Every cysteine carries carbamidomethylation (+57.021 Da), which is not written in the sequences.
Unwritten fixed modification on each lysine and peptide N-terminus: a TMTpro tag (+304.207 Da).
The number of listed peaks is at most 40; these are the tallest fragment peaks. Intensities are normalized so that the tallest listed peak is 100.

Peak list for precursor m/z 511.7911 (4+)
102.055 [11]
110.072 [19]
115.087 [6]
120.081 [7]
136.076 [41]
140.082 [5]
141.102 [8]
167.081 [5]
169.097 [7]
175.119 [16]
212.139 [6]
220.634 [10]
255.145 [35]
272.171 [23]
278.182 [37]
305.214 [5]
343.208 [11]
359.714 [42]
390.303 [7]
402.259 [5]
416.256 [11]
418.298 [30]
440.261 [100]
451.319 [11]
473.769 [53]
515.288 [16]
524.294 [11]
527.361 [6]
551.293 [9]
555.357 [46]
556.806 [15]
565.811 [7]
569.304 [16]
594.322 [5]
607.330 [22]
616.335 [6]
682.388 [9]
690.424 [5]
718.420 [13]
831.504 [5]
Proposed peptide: IHYLDTTTLIEPAPR (near certain, 99%)
Mods: only the fixed ones
Monoisotopic mass: 2043.1325 Da
Precursor mass error: +1.3 ppm
Matched intensity: 91%
Bonds covered: 12 of 14
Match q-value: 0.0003
Source protein: Crk-like protein (CRKL, P46109)
Position in protein: 90-104
Species: Homo sapiens
Precursor neutral mass: 2043.135 Da
Order not fixed by the main ion series: T7-L9
Ions assigned: {"imm E": 102.06, "imm H": 110.07, "imm Y": 136.08, "int. PA-CO": 141.10, "int. PA": 169.10, "y1": 175.12, "y4++": 220.63, "y2-NH3": 255.15, "y2": 272.17, "b2++": 278.18, "tag ion": 305.21, "y3": 343.21, "b3++": 359.71, "a1": 390.30, "b4++": 416.26, "b1": 418.30, "y4": 440.26, "b5++": 473.77, "b6-H2O++": 515.29, "b6++": 524.29, "a2": 527.36, "y5-H2O": 551.29, "b2": 555.36, "b7-H2O++": 565.81, "y5": 569.30, "y11++": 607.33, "b8-H2O++": 616.34, "y6": 682.39, "a3": 690.42, "b3": 718.42, "b4": 831.50}

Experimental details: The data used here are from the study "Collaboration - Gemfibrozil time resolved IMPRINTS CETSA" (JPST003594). Sample from Homo sapiens. The sample: strain: PC3; fraction: 12. Peptides were produced with trypsin as the protease. Instrument: Q Exactive; fragmentation: HCD.